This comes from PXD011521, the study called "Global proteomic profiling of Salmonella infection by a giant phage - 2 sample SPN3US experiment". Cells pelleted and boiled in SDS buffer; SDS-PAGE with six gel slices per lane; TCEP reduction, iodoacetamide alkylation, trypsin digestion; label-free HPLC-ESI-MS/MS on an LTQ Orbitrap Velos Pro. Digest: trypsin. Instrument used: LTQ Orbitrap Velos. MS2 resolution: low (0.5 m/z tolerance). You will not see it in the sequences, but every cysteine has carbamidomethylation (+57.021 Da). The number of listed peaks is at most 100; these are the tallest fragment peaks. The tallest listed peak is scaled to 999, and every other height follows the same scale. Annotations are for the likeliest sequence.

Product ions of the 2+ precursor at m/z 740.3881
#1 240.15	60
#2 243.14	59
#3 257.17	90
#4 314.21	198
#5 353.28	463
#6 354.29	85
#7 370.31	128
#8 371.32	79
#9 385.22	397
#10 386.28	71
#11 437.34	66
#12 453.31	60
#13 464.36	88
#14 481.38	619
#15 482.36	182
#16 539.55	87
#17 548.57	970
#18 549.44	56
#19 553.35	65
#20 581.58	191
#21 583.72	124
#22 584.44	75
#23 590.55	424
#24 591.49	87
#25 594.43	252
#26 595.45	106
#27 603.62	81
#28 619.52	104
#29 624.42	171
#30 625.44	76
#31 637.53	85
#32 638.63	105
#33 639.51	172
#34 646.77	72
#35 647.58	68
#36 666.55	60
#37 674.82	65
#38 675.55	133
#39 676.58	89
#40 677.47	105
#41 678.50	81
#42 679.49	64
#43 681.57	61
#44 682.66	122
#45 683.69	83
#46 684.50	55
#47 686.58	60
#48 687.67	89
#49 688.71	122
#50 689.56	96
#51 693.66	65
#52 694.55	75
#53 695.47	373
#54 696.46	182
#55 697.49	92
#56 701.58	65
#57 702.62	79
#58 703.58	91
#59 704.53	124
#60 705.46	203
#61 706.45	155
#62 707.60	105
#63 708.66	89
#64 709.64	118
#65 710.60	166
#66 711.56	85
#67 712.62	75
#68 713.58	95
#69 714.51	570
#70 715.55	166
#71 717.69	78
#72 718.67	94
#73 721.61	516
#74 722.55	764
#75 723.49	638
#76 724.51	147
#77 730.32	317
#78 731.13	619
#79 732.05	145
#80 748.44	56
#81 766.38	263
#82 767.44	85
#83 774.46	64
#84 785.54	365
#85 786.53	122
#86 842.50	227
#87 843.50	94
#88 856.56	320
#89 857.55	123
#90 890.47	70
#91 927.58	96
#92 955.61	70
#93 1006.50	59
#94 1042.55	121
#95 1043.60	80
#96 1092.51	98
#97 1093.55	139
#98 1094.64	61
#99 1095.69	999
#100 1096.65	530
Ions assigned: 714.51 [y8], 785.54 [y9], 856.56 [y10], 927.58 [y11], 1095.69 [y13], 548.57 [y13^2], 619.52 [y15^2], 243.14 [b2], 314.21 [b3], 385.22 [b4], 553.35 [b6], 624.42 [b7], 695.47 [b8], 766.38 [b9], 677.47 [b8-H2O], 748.44 [b9-H2O], 464.36 [b5-H2O or y11^2], 731.13 [precursor-H2O^2], 625.44 [b7 iso1], 715.55 [y8 iso1], 767.44 [b9 iso1], 786.53 [y9 iso1], 857.55 [y10 iso1], 1096.65 [y13 iso1]
Rank 1: [+42.0106]-AEAAPAAAAPAAATGVK
Conf.: probable, 85%
Alternatives: something else, outside chance, 15%
Modified residues: acetylation on the N-terminus | Formula: C64H106N18O22 | Calculated mass: 1478.7729 Da | Neutral mass: 1478.762 Da | Order not fixed by the main ion series: A1-E2, P5-A6, P10-K17